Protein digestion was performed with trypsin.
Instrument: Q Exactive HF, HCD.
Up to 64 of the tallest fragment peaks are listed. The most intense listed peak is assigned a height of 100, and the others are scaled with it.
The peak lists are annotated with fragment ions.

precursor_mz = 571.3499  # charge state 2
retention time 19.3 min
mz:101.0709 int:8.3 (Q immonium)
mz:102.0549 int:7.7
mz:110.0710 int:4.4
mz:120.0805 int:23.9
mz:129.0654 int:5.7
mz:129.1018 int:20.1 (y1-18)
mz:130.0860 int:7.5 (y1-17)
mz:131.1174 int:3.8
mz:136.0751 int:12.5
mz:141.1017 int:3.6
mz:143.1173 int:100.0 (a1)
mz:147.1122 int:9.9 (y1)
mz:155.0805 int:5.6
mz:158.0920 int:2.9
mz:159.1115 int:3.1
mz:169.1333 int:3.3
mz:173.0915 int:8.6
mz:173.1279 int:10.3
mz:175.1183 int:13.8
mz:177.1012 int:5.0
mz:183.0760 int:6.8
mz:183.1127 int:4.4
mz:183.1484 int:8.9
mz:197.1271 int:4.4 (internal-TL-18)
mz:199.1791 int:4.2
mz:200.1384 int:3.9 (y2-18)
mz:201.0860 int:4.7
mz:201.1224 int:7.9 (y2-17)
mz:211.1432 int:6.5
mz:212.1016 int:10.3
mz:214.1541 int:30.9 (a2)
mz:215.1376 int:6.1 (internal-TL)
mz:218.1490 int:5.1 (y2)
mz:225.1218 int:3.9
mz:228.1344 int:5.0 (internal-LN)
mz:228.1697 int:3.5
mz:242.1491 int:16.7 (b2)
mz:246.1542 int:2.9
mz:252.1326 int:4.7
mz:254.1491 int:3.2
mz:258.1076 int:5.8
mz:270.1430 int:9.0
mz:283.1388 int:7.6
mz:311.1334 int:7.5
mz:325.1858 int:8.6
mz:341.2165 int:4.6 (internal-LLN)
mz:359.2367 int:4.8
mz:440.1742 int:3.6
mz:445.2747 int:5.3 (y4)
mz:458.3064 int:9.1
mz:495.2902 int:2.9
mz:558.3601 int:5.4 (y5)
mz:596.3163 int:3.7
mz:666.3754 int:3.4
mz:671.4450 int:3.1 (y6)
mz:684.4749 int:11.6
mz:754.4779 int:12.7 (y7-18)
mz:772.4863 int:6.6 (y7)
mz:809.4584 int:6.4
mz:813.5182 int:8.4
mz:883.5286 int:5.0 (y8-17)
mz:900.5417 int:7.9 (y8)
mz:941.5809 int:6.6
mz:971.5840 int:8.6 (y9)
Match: (+57.02)-IAQTLLNLAK, good, 85%
Mods: carbamidomethylation on the N-terminus
Calculated monoisotopic mass: 1140.6867 Da
Explained intensity: 51%
Bonds covered: 8 of 9
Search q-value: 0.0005
Observed mass: 1140.685 Da
Residues the ladder does not order: N7-L8